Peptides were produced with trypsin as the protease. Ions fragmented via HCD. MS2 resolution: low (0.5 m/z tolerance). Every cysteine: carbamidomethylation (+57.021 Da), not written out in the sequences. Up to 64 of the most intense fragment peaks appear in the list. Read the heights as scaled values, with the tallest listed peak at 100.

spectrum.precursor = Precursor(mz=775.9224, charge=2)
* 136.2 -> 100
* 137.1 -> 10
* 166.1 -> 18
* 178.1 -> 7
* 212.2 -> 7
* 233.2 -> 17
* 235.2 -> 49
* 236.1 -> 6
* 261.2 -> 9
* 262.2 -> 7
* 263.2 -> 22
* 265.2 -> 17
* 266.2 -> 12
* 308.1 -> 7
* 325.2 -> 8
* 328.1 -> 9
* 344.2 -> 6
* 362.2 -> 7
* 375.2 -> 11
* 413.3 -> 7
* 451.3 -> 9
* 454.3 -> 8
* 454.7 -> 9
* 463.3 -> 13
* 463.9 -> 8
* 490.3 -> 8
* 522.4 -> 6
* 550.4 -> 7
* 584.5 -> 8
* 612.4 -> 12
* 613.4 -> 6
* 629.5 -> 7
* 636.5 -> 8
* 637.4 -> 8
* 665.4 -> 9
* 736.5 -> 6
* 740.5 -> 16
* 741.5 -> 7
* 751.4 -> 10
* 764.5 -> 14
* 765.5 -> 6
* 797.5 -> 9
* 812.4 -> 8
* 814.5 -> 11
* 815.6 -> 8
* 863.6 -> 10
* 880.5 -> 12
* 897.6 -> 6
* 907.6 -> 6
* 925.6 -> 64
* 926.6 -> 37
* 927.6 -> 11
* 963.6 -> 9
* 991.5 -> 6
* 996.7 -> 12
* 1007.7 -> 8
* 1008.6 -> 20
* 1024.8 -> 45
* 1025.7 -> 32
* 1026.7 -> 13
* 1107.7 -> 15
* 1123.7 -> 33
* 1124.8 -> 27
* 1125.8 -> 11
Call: FLTIHQGQVVYVF (near certain, 99%)
PTMs: none
Chemical formula: C76H111N17O18
Calculated monoisotopic mass: 1549.8293 Da
Mass error: +0.6 ppm
Intensity explained: 55%
Cleavages seen: 10 of 12
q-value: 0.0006
Observed mass: 1549.830 Da
Specificity: one end was not made by the enzyme
Order not shown by the fragments: F1-L2, I4-H5
Peaks accounted for: immonium Y = 136.2, y1 = 166.1, a2 = 233.2, b2 = 261.2, y2 = 265.2, b3-H2O = 344.2, b3 = 362.2, b8++ = 463.3, a5 = 584.5, b5 = 612.4, b5 M+1 = 613.4, y6-H2O = 736.5, b6 = 740.5, b6 M+1 = 741.5, b7 = 797.5, a8 = 897.6, b8-H2O = 907.6, b8 = 925.6, b8 M+1 = 926.6, b9-NH3 = 1007.7, b9 = 1024.8, b9 M+1 = 1025.7, b10 = 1123.7, b10 M+1 = 1124.8